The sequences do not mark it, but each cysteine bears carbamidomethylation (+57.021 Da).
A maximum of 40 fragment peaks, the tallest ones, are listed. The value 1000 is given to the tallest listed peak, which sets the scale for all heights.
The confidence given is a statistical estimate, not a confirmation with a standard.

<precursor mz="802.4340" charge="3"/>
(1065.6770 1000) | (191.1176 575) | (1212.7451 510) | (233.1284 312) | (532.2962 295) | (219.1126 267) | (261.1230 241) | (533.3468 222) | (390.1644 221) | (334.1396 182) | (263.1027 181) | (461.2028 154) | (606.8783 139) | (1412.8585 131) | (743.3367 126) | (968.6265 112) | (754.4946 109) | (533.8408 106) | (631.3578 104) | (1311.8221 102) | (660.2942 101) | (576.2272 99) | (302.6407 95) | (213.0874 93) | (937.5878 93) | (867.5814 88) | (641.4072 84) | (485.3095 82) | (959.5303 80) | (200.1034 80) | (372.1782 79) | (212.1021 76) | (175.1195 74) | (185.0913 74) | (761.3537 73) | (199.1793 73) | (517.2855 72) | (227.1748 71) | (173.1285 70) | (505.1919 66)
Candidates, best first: {"AFDPYEAAQTVFPTLIRPLQK": "99%"}
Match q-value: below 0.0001 | Protein match: Vang protein 1 (EmuJ_000237300, A0A087W1E9) | Taxon: Echinococcus multilocularis | Neutral mass: 2404.280 Da | Residues whose order the peaks leave open: A1-F2, P4-Q9, P18-K21
Peak annotations:
DP-CO internal 185.0913
a2 191.1176
LI-CO internal 199.1793
AQ internal 200.1034
DP internal 213.0874
b2 219.1126
LI internal 227.1748
PY-CO internal 233.1284
PY internal 261.1230
FD internal 263.1027
b3 334.1396
PYE internal 390.1644
PYEA internal 461.2028
y4 485.3095
DPYE internal 505.1919
y9++ 533.3468
y10++ 606.8783
y5 641.4072
y6 754.4946
y7 867.5814
y8 968.6265
y9 1065.6770
y10 1212.7451
y11 1311.8221
y12 1412.8585

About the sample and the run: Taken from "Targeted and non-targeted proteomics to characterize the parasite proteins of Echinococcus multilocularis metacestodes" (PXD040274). Species of origin: Echinococcus multilocularis. Sample conditions: material: metacestode vesicle tissue; method: nanoLC C18, Q Exactive, data-dependent label-free. Digestion of the proteins employed trypsin. The experiment used HCD for fragmentation.